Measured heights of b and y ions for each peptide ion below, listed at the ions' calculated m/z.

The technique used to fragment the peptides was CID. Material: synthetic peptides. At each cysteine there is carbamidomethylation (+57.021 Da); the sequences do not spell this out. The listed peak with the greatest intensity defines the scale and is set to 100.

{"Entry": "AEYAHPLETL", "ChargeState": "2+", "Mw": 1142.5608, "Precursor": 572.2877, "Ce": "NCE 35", "mz": [1012.473, 943.488, 911.426, 782.383, 780.425, 709.388, 536.769, 506.740, 475.276, 472.248, 456.217, 435.187, 391.695, 364.150, 362.192, 233.150, 201.087], "i": [37, 52, 100, 22, 15, 18, 3, 95, 1, 12, 6, 8, 1, 11, 6, 46, 17], "assignment": ["b9", "y8", "b8", "b7", "y7", "y6", "y9++", "b9++", "y4", "y8++", "b8++", "b4", "b7++", "b3", "y3", "y2", "b2"]}

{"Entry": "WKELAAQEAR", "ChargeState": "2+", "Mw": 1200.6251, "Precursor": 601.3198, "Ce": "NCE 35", "mz": [1027.521, 1015.553, 956.484, 887.458, 827.441, 758.416, 699.382, 645.331, 628.345, 574.294, 557.308, 514.264, 508.280, 503.257, 444.224, 375.199, 315.182, 246.156, 175.119], "i": [3, 2, 8, 100, 3, 40, 4, 35, 8, 27, 10, 1, 17, 8, 17, 4, 14, 8, 1], "assignment": ["b9", "y9", "b8", "y8", "b7", "y7", "b6", "y6", "b5", "y5", "b4", "b9++", "y9++", "y4", "b3", "y3", "b2", "y2", "y1"]}

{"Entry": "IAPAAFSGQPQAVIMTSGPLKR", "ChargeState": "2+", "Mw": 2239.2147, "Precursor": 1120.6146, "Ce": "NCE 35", "mz": [1888.011, 1816.974, 1670.857, 1669.905, 1583.825, 1582.873, 1525.852, 1482.777, 1397.793, 1351.737, 1300.741, 1238.653, 1172.682, 1139.584, 1101.645, 1068.547, 1064.073, 1028.554, 1002.576, 944.509, 940.489, 908.991, 889.492, 843.436, 835.456, 758.452, 715.377, 699.400, 658.356, 657.404, 586.845, 571.324, 570.372, 513.351, 424.255], "i": [2, 3, 8, 9, 9, 11, 5, 2, 67, 4, 2, 5, 7, 2, 7, 4, 6, 100, 19, 9, 2, 8, 16, 13, 2, 11, 2, 2, 4, 6, 2, 4, 4, 3, 1], "assignment": ["y18", "y17", "b17", "y16", "b16", "y15", "y14", "b15", "y13", "b14", "y12", "b13", "y11", "b12", "y10", "b11", "y21++", "y20++", "y9", "y18++", "b10", "y17++", "y8", "b9", "y16++", "y7", "b8", "y13++", "b7", "y6", "y11++", "b6", "y5", "y4", "b5"]}

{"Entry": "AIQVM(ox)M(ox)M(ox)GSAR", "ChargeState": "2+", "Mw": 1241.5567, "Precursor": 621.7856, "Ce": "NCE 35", "mz": [1068.452, 1058.443, 997.415, 930.384, 910.383, 853.362, 831.316, 706.326, 684.280, 586.267, 559.291, 537.245, 529.725, 465.696, 416.162, 412.255, 390.210, 333.188, 313.187, 246.156, 185.128, 175.119], "i": [10, 12, 7, 57, 6, 10, 47, 5, 21, 8, 12, 11, 100, 5, 3, 10, 16, 7, 29, 9, 4, 2], "assignment": ["b10", "y9", "b9", "y8", "b8", "b7", "y7", "b6", "y6", "y10++", "b5", "y5", "y9++", "y8++", "y7++", "b4", "y4", "y3", "b3", "y2", "b2", "y1"]}

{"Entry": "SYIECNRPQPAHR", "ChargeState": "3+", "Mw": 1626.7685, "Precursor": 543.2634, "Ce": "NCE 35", "mz": [923.404, 770.875, 767.303, 727.336, 705.379, 689.344, 653.260, 632.802, 574.761, 568.281, 510.732, 493.229, 488.265, 480.268, 462.206, 431.244, 364.187, 353.193, 251.103, 175.119], "i": [2, 1, 3, 2, 10, 100, 2, 76, 4, 46, 6, 6, 17, 13, 6, 9, 9, 4, 30, 2], "assignment": ["b7", "y12++", "b6", "b12++", "y6", "y11++", "b5", "y10++", "b9++", "y9++", "b8++", "b4", "y8++", "y4", "b7++", "y7++", "b3", "y6++", "b2", "y1"]}

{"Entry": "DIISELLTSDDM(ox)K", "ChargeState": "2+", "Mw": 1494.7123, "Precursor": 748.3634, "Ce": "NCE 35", "mz": [1349.614, 1267.609, 1202.579, 1154.525, 1087.552, 1067.493, 972.525, 938.450, 885.493, 825.366, 784.445, 712.282, 671.361, 634.308, 611.234, 558.277, 524.202, 429.234, 409.175, 342.202, 294.148, 229.118], "i": [5, 6, 3, 27, 4, 8, 7, 26, 43, 47, 46, 100, 37, 22, 78, 8, 43, 3, 10, 8, 7, 4], "assignment": ["b12", "y11", "b11", "y10", "b10", "y9", "b9", "y8", "b8", "y7", "b7", "y6", "b6", "y11++", "y5", "b5", "y4", "b4", "y3", "b3", "y2", "b2"]}

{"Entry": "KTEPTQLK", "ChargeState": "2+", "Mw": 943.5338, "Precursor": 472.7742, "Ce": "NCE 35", "mz": [816.446, 798.436, 715.398, 685.352, 586.356, 557.293, 456.245, 408.727, 388.255, 359.193, 343.179, 293.682, 260.197, 230.150, 228.626, 147.113], "i": [100, 21, 31, 6, 43, 2, 13, 4, 2, 13, 3, 1, 6, 6, 1, 5], "assignment": ["y7", "b7", "y6", "b6", "y5", "b5", "b4", "y7++", "y3", "b3", "b6++", "y5++", "y2", "b2", "b4++", "y1"]}

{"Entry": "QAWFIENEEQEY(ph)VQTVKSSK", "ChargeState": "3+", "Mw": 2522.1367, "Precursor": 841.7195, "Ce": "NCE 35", "mz": [1248.587, 1198.046, 1189.023, 1162.528, 1147.505, 1145.507, 1119.545, 1101.991, 1069.488, 1018.463, 995.954, 939.412, 889.420, 876.515, 874.891, 817.869, 777.446, 775.377, 753.348, 688.826, 649.388, 646.335, 624.797, 560.276, 548.340, 533.251, 449.272, 438.761, 389.227, 386.182, 321.177], "i": [3, 3, 4, 100, 1, 2, 4, 2, 41, 1, 69, 46, 3, 12, 58, 15, 18, 37, 9, 4, 12, 3, 4, 5, 6, 4, 14, 3, 2, 8, 6], "assignment": ["y10", "y19++", "b19++", "y18++", "b9", "b18++", "y9", "b17++", "y17++", "b8", "y16++", "y15++", "b7", "y8", "y14++", "y13++", "y7", "b6", "y12++", "y11++", "y6", "b5", "y10++", "y9++", "y5", "b4", "y4", "y8++", "y7++", "b3", "y3"]}

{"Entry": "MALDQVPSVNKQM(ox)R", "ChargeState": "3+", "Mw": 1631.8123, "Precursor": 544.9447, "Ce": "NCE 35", "mz": [975.504, 751.393, 715.875, 692.351, 659.333, 658.323, 601.819, 559.254, 537.790, 488.256, 439.729, 431.196, 316.169, 203.085, 175.119], "i": [2, 42, 100, 1, 46, 3, 10, 2, 7, 14, 1, 5, 5, 9, 10], "assignment": ["y8", "y13++", "y12++", "y5", "y11++", "b6", "y10++", "b5", "y9++", "y8++", "y7++", "b4", "b3", "b2", "y1"]}

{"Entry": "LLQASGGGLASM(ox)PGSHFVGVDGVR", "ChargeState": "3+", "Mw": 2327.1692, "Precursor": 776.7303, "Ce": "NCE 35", "mz": [1226.628, 1102.556, 1051.508, 1028.002, 999.491, 987.479, 955.521, 951.960, 941.978, 908.444, 879.933, 868.489, 863.933, 851.422, 848.462, 822.912, 797.452, 766.370, 740.864, 730.851, 701.394, 687.335, 684.367, 627.346, 613.817, 602.326, 570.325, 565.291, 536.780, 513.303, 493.264, 426.271, 424.735, 355.234, 331.209, 227.175], "i": [5, 9, 35, 2, 4, 86, 10, 88, 2, 100, 44, 15, 4, 36, 9, 21, 9, 51, 4, 68, 81, 33, 6, 6, 49, 6, 6, 2, 1, 8, 2, 7, 2, 8, 6, 2], "assignment": ["y12", "b12", "y22++", "b22++", "b21++", "y21++", "b11", "y20++", "b20++", "y19++", "y18++", "b10", "b18++", "y17++", "y8", "y16++", "b9", "y15++", "b16++", "y14++", "y7", "y13++", "b8", "b7", "y12++", "y6", "b6", "y11++", "y10++", "b5", "y9++", "b4", "y8++", "b3", "y3", "b2"]}

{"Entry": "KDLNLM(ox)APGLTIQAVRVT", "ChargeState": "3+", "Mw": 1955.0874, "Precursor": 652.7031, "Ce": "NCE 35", "mz": [1283.703, 1170.619, 1069.571, 956.487, 919.022, 914.503, 887.531, 869.488, 856.990, 802.413, 800.448, 791.437, 786.483, 743.427, 741.903, 731.376, 706.384, 686.884, 673.399, 642.355, 613.367, 585.813, 584.340, 577.848, 545.341, 535.289, 529.322, 500.811, 478.747, 474.303, 471.256, 450.236, 444.269, 401.710, 393.745, 375.235, 366.191, 357.213, 337.203, 219.134], "i": [2, 4, 6, 2, 67, 5, 8, 100, 3, 15, 3, 36, 12, 13, 51, 9, 32, 3, 56, 21, 22, 27, 8, 20, 31, 8, 2, 2, 2, 31, 2, 2, 4, 1, 7, 20, 2, 2, 4, 4], "assignment": ["b12", "b11", "b10", "b9", "b17++", "y17++", "y8", "b16++", "y16++", "b7", "y15++", "b15++", "y7", "y14++", "b14++", "b6", "b13++", "y13++", "y6", "b12++", "y12++", "b11++", "b5", "y11++", "y5", "b10++", "y10++", "y9++", "b9++", "y4", "b4", "b8++", "y8++", "b7++", "y7++", "y3", "b6++", "b3", "y6++", "y2"]}

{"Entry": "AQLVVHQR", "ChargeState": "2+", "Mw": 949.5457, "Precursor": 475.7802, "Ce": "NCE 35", "mz": [776.441, 751.457, 648.383, 638.373, 539.305, 511.324, 440.236, 412.255, 376.232, 324.695, 319.690, 313.187, 303.178, 270.156, 200.103, 175.119], "i": [10, 100, 22, 97, 90, 7, 78, 27, 59, 2, 7, 53, 30, 5, 57, 10], "assignment": ["b7", "y6", "b6", "y5", "y4", "b5", "y3", "b4", "y6++", "b6++", "y5++", "b3", "y2", "y4++", "b2", "y1"]}

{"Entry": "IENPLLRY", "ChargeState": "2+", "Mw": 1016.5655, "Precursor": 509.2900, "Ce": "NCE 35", "mz": [904.489, 836.499, 775.446, 680.398, 661.403, 567.314, 564.350, 454.230, 452.748, 451.266, 418.753, 388.227, 357.177, 338.182, 331.205, 243.134, 182.081], "i": [6, 11, 100, 9, 78, 4, 4, 1, 4, 11, 40, 36, 29, 18, 4, 47, 4], "assignment": ["y7", "b7", "y6", "b6", "y5", "b5", "y4", "b4", "y7++", "y3", "b7++", "y6++", "b3", "y2", "y5++", "b2", "y1"]}

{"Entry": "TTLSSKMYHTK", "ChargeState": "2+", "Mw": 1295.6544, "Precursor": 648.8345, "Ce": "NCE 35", "mz": [1150.556, 1094.566, 1049.508, 981.482, 912.450, 894.450, 807.418, 749.386, 679.323, 618.346, 598.311, 575.782, 548.283, 547.787, 525.258, 491.245, 490.251, 447.729, 403.219, 385.219, 316.187, 248.160, 203.103], "i": [9, 47, 28, 32, 7, 22, 12, 8, 21, 19, 14, 36, 36, 100, 8, 11, 2, 2, 4, 11, 2, 9, 4], "assignment": ["b10", "y9", "b9", "y8", "b8", "y7", "y6", "b7", "y5", "b6", "y10++", "b10++", "y4", "y9++", "b9++", "y8++", "b5", "y7++", "b4", "y3", "b3", "y2", "b2"]}